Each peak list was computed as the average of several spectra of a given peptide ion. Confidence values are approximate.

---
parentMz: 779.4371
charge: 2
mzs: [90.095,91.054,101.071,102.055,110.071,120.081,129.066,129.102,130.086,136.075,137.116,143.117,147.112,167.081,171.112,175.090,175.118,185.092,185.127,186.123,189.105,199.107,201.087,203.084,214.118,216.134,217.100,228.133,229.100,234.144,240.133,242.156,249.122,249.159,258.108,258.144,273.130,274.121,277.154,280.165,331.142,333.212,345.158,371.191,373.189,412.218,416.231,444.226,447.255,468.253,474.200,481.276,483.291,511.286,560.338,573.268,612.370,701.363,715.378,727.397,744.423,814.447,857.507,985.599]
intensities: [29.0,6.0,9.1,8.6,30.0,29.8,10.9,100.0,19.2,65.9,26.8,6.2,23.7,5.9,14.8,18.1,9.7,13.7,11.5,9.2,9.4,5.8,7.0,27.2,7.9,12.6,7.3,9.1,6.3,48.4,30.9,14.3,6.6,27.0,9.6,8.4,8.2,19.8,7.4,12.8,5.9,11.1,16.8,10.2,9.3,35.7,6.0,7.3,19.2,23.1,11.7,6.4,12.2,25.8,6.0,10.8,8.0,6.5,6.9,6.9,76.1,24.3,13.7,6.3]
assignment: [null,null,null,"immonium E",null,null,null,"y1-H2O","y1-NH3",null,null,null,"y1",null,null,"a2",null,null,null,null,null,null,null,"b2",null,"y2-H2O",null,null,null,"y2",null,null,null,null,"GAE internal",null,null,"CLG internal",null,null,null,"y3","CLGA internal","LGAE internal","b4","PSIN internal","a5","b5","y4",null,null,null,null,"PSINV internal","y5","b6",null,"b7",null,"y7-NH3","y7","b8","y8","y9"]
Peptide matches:
* VCLGAEKIPSINVSK [99%]
Chemical formula: C68H120N18O21S; Share of listed intensity explained: 53%

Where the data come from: Organism(s): Escherichia coli. The experiment used HCD for fragmentation.